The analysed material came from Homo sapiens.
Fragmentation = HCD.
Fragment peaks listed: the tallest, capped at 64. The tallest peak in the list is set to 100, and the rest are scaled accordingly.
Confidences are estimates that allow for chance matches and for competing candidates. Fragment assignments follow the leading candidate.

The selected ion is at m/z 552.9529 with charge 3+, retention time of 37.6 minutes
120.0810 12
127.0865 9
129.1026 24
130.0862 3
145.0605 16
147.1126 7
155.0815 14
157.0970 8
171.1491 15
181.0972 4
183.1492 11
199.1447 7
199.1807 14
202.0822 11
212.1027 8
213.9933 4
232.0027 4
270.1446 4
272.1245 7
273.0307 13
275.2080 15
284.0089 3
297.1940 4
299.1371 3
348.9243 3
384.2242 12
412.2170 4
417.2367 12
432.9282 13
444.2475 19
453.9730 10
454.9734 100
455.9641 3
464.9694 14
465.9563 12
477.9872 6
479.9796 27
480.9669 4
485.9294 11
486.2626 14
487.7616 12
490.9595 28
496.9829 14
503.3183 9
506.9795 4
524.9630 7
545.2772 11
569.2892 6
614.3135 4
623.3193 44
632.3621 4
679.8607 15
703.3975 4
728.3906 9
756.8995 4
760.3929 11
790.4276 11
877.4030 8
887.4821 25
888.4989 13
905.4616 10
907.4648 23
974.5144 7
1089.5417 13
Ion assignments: {"129.1026": "y1-18", "130.0862": "y1-17", "145.0605": "b2", "147.1126": "y1", "202.0822": "b3", "212.1027": "internal GGP", "272.1245": "internal GVD", "275.2080": "y2", "299.1371": "b4", "384.2242": "a5", "412.2170": "b5", "444.2475": "y8^2", "485.9294": "y14^3", "486.2626": "y14^3 13C", "487.7616": "y9^2", "503.3183": "y4", "545.2772": "y10^2", "569.2892": "internal PLGVDS", "614.3135": "y12-18^2", "623.3193": "y12^2", "632.3621": "y5", "679.8607": "y13^2", "703.3975": "y6", "728.3906": "y14^2", "756.8995": "y15^2", "790.4276": "y7", "887.4821": "y8", "974.5144": "y9", "1089.5417": "y10"}
Top hit: SGGPLGVDSPSAELDKK
Probability: 99%
Share of listed intensity explained: 42%
From protein: Polyhomeotic-like protein 1 (PHC1, P78364)
Residues: 778-794
Precursor neutral mass: 1655.837 Da
Residues whose order the peaks leave open: S1-G2, G6-V7, L14-D15